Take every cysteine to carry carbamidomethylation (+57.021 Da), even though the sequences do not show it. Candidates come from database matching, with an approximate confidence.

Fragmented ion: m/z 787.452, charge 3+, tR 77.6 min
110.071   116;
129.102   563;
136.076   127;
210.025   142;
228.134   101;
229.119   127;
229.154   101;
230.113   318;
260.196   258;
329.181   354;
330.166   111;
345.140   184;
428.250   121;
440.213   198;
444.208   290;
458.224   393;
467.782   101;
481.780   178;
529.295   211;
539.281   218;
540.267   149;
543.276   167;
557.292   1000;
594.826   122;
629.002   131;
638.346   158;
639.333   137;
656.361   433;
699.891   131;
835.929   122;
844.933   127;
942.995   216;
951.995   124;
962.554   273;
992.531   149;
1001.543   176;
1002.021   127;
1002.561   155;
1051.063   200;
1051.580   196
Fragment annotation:
Imm-H	110.071
internal-AVG	228.134
y2	260.196
b9(2+)	481.780
b11(2+)	594.826
y14(2+)	699.891
b17-18(2+)	835.929
b17(2+)	844.933
b19-18(2+)	942.995
b19(2+)	951.995
b9	962.554
b20-18(2+)	992.531
b20(2+)	1001.543
b21(2+)	1051.063
Top hit: KGRVSVPTHPEAVGDASLTVVKL (90%)
Elemental formula: C104H178N30O32
Calculated monoisotopic mass: 2359.3223 Da
Matched intensity: 27%
Backbone bonds with an ion: 6 of 22
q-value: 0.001
From protein: Versican core protein (VCAN, P13611)
Protein's organism: Homo sapiens
Precursor neutral mass: 2359.334 Da
Residues whose order the peaks leave open: K1-H9, P10-E11, A12-S17, L18-T19, K22-L23

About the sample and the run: The biological source of the sample is Homo sapiens. Sample details: material: prefrontal cortex, sarkosyl-insoluble filament extract; clinical group: FTLD-TDP type C; extract: sarkosyl-insoluble, chymotrypsin digest; fraction: 1. The protease used was chymotrypsin. The instrument was Q Exactive Plus, and the fragmentation method was HCD.